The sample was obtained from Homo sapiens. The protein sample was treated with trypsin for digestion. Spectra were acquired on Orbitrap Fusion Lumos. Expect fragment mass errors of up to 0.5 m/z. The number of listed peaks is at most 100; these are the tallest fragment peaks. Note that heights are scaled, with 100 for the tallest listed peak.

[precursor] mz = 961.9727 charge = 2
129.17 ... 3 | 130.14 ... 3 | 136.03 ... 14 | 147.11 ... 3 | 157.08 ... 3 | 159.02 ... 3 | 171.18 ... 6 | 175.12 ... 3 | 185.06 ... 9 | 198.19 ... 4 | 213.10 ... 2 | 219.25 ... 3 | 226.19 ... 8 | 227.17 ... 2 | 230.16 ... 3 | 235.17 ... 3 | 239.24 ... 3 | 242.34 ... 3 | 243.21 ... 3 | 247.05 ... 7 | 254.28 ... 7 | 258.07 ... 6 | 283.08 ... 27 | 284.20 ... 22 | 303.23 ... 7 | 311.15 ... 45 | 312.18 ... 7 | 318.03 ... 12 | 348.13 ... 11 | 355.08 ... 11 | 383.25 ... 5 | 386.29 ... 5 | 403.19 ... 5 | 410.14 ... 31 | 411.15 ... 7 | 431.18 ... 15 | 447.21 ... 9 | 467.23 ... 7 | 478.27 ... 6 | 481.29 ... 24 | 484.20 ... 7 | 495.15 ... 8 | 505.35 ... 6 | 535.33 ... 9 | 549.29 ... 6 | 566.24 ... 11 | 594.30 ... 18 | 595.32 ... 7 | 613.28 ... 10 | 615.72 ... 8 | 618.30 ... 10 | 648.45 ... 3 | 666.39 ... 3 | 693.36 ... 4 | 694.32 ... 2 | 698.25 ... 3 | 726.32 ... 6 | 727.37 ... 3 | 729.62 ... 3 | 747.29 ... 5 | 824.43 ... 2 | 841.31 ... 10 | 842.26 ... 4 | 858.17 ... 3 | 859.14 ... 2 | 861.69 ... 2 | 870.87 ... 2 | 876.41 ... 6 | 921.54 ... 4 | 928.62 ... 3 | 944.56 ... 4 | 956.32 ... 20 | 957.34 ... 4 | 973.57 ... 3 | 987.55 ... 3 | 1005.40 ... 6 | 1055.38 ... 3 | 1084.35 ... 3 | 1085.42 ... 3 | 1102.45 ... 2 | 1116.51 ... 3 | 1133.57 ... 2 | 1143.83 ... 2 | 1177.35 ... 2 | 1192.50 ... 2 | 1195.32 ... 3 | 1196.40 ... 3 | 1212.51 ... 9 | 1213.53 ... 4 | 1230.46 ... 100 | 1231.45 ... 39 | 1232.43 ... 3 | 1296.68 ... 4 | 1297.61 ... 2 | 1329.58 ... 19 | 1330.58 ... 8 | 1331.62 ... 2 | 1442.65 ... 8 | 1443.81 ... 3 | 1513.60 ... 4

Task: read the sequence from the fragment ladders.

Given a precursor m/z of 961.9727 and a charge of 2+, the neutral mass equals 1921.931 Da.

y series, read from the C-terminus, starting from water plus a proton (19.018):
y1 147.11: +128.09 = K/Q
y? 505.35: +358.24 = a gap, left open
y? 618.30: +112.95 = L/I
y? 747.29: +128.99 = E
y? 876.41: +129.12 = E
y? 1005.40: +128.99 = E
y? 1133.57: +128.17 = K/Q
y? 1230.46: +96.89 = P
y? 1329.58: +99.12 = V
y? 1442.65: +113.07 = L/I
Gap from the last y ion to MH+: 480.29 = a gap, left open

With a proton (1.007) as the starting point, the b ladder from the N-terminus reads:
b2 311.15: +310.14 = a gap, perhaps F + Y, or M(+15.99) + Y
b3 410.14: +98.99 = V
b4 481.29: +71.15 = A
b5 594.30: +113.01 = L/I
b6 693.36: +99.06 = V

These singly charged ions give only part of the sequence: <gap 310.14>VALVP(K/Q)EEEL<gap 358.24>(K/Q). L is written for L/I.

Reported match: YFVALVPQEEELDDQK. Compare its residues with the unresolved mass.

- YF: calculated 310.132, observed 310.14
- DDQ: calculated 358.112, observed 358.24
Peptide mass: 1921.931 Da (calculated).

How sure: 0.99
Fragment annotation: y1 = 147.11 | y4 = 505.35 | y5 = 618.30 | y6 = 747.29 | y7 = 876.41 | y8 = 1005.40 | y9 = 1133.57 | y10 = 1230.46 | y10^2 = 615.72 | y11 = 1329.58 | y12 = 1442.65 | b2 = 311.15 | b3 = 410.14 | b4 = 481.29 | b5 = 594.30 | b6 = 693.36 | y1-H2O = 129.17 | y2-NH3 = 258.07 | y9-NH3 = 1116.51 | y10-H2O = 1212.51 | a2 = 283.08 | a5 = 566.24 | b3 iso1 = 411.15 | b5 iso1 = 595.32 | b6 iso1 = 694.32 | y10 iso1 = 1231.45 | y11 iso1 = 1330.58 | y12 iso1 = 1443.81